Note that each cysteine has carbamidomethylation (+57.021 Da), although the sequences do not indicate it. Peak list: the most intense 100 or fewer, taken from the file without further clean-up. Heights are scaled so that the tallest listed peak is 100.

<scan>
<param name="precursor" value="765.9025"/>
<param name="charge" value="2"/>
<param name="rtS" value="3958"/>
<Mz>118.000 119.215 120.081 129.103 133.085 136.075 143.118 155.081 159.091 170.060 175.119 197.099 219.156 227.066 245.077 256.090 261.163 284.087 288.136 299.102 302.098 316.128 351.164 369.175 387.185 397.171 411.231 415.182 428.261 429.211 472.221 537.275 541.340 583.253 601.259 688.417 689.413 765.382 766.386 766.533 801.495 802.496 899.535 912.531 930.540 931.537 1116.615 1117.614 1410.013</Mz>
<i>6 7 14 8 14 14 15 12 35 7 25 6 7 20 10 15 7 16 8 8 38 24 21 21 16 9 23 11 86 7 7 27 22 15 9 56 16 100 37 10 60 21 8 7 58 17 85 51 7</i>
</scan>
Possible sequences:
1. EN(+0.98)GIWELFLPGVR - 0.98
Chemical formula: C72H107N17O20; Calculated mass: 1529.7878 Da; Precursor error: +1.7 ppm; Cleavages seen: 9 of 12; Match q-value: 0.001; Observed mass: 1529.790 Da; Stretches of unproven order: E1-N2, P10-V12
Ions assigned: 428.261 -> y(4); 1116.615 -> y(9); 801.495 -> y(7); 930.540 -> y(8); 688.417 -> y(6); 1117.614 -> y(9) iso1; 302.098 -> b(3); 159.091 -> imm(W); 175.119 -> y(1); 316.128 -> internal-WE; 411.231 -> y(4)-NH3; 541.340 -> y(5); 802.496 -> y(7) iso1; 227.066 -> b(2)-H2O; 931.537 -> y(8) iso1; 387.185 -> a(4); 284.087 -> b(3)-H2O; 583.253 -> b(5)-H2O; 120.081 -> imm(F); 155.081 -> internal-PG; 415.182 -> b(4); 245.077 -> b(2); 397.171 -> b(4)-H2O; 601.259 -> b(5); 288.136 -> internal-WE-CO; 429.211 -> internal-IWE; 472.221 -> internal-N(+0.98)GIW; 912.531 -> y(8)-H2O

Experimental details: The digest was prepared with trypsin. The spectra come from Q Exactive, and fragmentation was by HCD.